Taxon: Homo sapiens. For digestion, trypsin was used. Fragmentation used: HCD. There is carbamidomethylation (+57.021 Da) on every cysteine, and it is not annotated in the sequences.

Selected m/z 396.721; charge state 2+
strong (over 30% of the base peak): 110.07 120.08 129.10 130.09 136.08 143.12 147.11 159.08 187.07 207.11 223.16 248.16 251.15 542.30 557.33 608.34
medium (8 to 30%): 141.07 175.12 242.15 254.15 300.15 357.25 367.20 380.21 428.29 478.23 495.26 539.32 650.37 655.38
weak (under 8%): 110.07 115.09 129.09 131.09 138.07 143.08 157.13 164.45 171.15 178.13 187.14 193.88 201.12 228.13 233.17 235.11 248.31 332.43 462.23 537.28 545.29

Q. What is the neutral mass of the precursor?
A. Taking the proton mass 1.00728 off the m/z and then multiplying by 2 gives 791.427 Da.

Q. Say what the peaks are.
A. y1 at 147.11, y2 at 248.16, y4 at 542.30, y5 at 655.38, b2 at 251.15, b4 at 545.29, y1-H2O at 129.10, y1-NH3 at 130.09, b3-H2O at 380.21, a2 at 223.16, imm(H) at 110.07, imm(F) at 120.08

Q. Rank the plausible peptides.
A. HIFFTK
Estimated confidence: 0.90

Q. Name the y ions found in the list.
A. y1, y2, y4 and y5.

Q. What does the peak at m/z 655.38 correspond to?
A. The ion y5 accounts for m/z 655.38: the last 5 residues (IFFTK), charge 1+.

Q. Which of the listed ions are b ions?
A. b2 and b4.

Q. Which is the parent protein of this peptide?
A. Trimethylguanosine synthase (TGS1, Q96RS0), residues 494 to 499.